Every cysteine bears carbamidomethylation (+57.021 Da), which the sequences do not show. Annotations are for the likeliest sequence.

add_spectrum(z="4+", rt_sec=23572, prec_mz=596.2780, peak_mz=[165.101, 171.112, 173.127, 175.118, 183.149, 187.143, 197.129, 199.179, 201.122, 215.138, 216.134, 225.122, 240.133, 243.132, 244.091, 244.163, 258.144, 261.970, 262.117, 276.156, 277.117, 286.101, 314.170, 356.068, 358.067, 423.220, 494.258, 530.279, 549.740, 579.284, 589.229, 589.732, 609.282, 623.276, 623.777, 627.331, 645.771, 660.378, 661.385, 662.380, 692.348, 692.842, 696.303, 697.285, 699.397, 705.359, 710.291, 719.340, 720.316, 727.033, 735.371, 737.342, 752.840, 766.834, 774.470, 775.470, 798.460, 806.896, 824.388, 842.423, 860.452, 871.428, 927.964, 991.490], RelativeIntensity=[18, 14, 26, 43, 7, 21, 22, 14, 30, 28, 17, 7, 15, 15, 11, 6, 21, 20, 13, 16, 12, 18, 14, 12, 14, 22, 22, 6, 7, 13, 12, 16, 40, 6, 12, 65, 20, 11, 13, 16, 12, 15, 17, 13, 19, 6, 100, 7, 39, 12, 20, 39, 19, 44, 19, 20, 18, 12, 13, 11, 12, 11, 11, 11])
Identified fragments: 216.134 (b2), 244.091 (int(GAD)), 258.144 (y2-H2O), 276.156 (y2), 423.220 (y3), 494.258 (y4), 589.229 (b10++), 589.732 (b10++ 13C), 609.282 (y5), 645.771 (b11++), 710.291 (b12++), 720.316 (y6-NH3), 737.342 (y6), 766.834 (b13++)
Putative peptide: SKECGADYEHLEIIQDAFEK
Chance of being right: 99%
Modifications: only the fixed ones | Molecular formula: C103H156N26O37S | Mass error: -0.7 ppm | Share of listed intensity explained: 35% | Source protein: Spectrin beta chain (TRIADDRAFT_32414, B3SAT8) | Protein positions: 1703-1722 | Neutral mass: 2381.083 Da | Order not fixed by the main ion series: S1-K2, E3-H10, E19-K20

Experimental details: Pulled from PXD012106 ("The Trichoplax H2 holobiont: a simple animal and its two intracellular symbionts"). Organism(s): Trichoplax sp. H2. Experimental condition: material: whole animals. The proteins underwent trypsin digestion. Fragmentation: HCD; instrument: Q Exactive.